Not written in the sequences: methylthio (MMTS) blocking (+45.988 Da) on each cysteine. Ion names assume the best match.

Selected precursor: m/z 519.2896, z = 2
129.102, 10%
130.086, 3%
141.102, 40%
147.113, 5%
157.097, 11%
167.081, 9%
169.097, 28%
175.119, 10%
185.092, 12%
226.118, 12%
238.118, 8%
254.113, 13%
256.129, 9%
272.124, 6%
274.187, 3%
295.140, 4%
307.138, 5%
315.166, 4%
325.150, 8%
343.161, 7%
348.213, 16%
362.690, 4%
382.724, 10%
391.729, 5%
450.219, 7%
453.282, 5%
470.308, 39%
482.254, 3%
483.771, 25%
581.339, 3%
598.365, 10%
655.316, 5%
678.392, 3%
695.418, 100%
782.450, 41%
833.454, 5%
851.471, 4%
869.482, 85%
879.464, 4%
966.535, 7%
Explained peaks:
141.102: a(2)
157.097: internal PS-CO
167.081: internal PS-H2O
169.097: b(2)
175.119: y(1)
185.092: internal PS
226.118: internal PQ
238.118: b(3)-H2O
254.113: internal PSS-H2O
256.129: b(3)
272.124: internal PSS
274.187: y(2)
315.166: a(4)
325.150: b(4)-H2O
343.161: b(4)
348.213: y(6)^2
382.724: y(7)-H2O^2
391.729: y(7)^2
453.282: y(4)-NH3
470.308: y(4)
483.771: y(9)^2
581.339: y(5)-NH3
598.365: y(5)
678.392: y(6)-NH3
695.418: y(6)
782.450: y(7)
851.471: y(8)-H2O
869.482: y(8)
966.535: y(9)
Leading candidate: APSSPQPVVR, probability 99%
Mods: none; Precursor mass error: -1.8 ppm; Intensity explained: 91%; Bond coverage: 8 of 9; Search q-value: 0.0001; Source protein: Uncharacterized protein (AXG93_2381s1380, A0A176VQ56); Residues: 27-36

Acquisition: The sample was taken from Marchantia polymorpha. Digested with trypsin. How were the spectra acquired? On Orbitrap Exploris 480, using HCD.